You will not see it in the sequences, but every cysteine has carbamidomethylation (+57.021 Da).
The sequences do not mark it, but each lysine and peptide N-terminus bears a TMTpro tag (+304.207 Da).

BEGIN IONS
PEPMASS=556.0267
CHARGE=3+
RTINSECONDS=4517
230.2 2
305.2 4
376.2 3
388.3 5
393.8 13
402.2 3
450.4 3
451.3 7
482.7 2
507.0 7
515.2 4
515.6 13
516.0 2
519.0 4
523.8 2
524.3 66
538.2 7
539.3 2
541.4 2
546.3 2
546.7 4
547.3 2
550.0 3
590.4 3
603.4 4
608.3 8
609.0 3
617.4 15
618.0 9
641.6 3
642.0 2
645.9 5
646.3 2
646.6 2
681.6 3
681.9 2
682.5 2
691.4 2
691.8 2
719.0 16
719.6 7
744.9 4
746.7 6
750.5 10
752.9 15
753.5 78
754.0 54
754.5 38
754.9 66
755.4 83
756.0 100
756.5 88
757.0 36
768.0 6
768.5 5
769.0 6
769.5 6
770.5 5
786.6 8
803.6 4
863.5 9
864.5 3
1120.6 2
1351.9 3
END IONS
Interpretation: AGLGFIPVRK
Match confidence: strong
Modified residues: only the fixed ones | Chemical formula: C66[13C]14H134N16[15N]4O17 | Theoretical neutral mass: 1665.0587 Da | Precursor error: -0.3 ppm | Matched intensity: 9% | Bond coverage: 7 of 9 | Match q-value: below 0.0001 | Organism: Streptomyces formicae | Precursor neutral mass: 1665.058 Da
Identified fragments: 451.3 y1 | 803.6 y4 | 402.2 y4++ | 1120.6 y7 | 617.4 y8++ | 645.9 y9++ | 376.2 b1 | 546.3 b3 | 603.4 b4 | 750.5 b5 | 863.5 b6 | 590.4 y2-NH3 | 786.6 y4-NH3 | 864.5 b6 M+1

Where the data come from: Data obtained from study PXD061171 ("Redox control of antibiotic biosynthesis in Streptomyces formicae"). In terms of species, the sample is from Streptomyces formicae. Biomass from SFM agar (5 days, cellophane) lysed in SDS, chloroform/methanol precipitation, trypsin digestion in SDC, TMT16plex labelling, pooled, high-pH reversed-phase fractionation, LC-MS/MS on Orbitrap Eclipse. Experimental condition: material: whole-cell biomass; medium: SFM agar; time: 5 days growth. The protease here was trypsin. The fragmentation method was CID, and the measurements were made on Orbitrap Eclipse. Fragment m/z values are accurate only to about 0.5.